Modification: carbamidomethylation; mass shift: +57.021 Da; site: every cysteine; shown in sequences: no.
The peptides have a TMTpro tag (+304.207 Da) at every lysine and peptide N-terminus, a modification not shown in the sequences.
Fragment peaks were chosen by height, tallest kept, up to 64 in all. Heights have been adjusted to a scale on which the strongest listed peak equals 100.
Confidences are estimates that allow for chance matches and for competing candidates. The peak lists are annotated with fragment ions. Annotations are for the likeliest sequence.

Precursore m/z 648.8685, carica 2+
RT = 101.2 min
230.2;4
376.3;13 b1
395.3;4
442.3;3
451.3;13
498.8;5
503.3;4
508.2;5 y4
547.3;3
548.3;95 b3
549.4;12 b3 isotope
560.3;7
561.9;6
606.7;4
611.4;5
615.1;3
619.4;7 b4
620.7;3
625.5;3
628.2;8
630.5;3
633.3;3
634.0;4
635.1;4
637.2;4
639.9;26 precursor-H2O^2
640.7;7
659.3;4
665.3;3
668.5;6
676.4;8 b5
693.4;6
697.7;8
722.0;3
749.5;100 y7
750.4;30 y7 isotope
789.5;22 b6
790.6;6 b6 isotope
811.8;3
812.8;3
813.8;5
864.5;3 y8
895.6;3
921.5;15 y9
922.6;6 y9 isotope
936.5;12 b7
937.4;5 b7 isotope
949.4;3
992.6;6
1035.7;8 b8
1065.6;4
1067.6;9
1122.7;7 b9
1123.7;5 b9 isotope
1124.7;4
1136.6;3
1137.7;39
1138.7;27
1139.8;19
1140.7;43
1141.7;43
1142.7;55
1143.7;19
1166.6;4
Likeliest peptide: AGDAGIFVSR (confidence 99%)
Bonds covered: 9 of 9
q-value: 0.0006
Protein match: Protein scribble homolog (SCRIB, Q14160)
Residues: 887-896
Taxon: Homo sapiens
Neutral mass: 1295.722 Da

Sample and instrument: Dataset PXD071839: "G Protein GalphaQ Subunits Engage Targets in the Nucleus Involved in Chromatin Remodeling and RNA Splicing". Taxon: Homo sapiens. The sample: strain: HEK293A; material: cells; extract: streptavidin pulldown of biotinylated proteins; multiplexed conditions: Galphaq(Q209L)-TurboID, Galphaq(wild type)-TurboID, TurboID-CaaX control. Proteins were cut into peptides with trypsin. Mass spectrometer Orbitrap Fusion, fragmentation CID. The fragment scans are low resolution (about ±0.5 m/z).